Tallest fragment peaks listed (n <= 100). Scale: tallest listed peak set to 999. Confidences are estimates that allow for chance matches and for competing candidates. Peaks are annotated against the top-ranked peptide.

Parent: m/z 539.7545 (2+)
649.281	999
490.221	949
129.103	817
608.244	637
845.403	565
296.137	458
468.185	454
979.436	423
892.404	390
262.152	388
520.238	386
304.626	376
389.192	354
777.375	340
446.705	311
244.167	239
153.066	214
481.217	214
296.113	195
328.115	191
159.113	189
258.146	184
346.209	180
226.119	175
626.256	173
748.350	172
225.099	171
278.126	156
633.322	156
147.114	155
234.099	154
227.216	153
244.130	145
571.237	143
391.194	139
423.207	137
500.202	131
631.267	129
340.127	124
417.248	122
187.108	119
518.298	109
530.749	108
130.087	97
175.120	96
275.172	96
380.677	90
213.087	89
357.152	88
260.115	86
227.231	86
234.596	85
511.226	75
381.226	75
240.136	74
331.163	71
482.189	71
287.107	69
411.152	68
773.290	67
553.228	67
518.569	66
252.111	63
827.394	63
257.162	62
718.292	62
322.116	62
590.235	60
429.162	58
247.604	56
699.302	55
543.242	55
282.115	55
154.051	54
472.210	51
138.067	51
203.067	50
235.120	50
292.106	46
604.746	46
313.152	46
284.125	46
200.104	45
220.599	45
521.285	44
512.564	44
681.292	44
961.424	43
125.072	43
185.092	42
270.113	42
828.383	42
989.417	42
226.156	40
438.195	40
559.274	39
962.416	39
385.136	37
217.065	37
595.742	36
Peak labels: 175.120 = y1 +R; 262.152 = y2 +S; 391.194 = y3 +E; 520.238 = y4 +E; 649.281 = y5 +E; 777.375 = y6 +K; 389.192 = y6++; 892.404 = y7 +D; 446.705 = y7++; 979.436 = y8 +S; 490.221 = y8++; 187.108 = b2 +VS; 559.274 = b5 +DKE; 252.111 = y4-NH3++; 631.267 = y5-H2O; 380.677 = y6-NH3++; 438.195 = y7-NH3++; 961.424 = y8-H2O; 962.416 = y8-NH3; 481.217 = y8-H2O++; 284.125 = b3-H2O; 159.113 = a2; 530.749 = precursor-H2O++; 313.152 = int(SDK-H2O); 331.163 = int(SDK)
First choice: VSDKEEESR
Match confidence: very high
Next best: none in contention
Modified residues: none
Formula: C42H71N13O20
Monoisotopic mass: 1077.4938 Da
Share of listed intensity explained: 38%
Bond coverage: 8 of 8
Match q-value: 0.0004
Protein match: PAT1 homolog 2 (patl2, E7FAC4)
Location: 496-504
Species: Danio rerio
Specificity: one end was not made by the enzyme
Residues whose order the peaks leave open: none

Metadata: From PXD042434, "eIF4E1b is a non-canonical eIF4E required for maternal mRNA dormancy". Source species: Danio rerio. Protease: trypsin. Note that fragmentation was by HCD.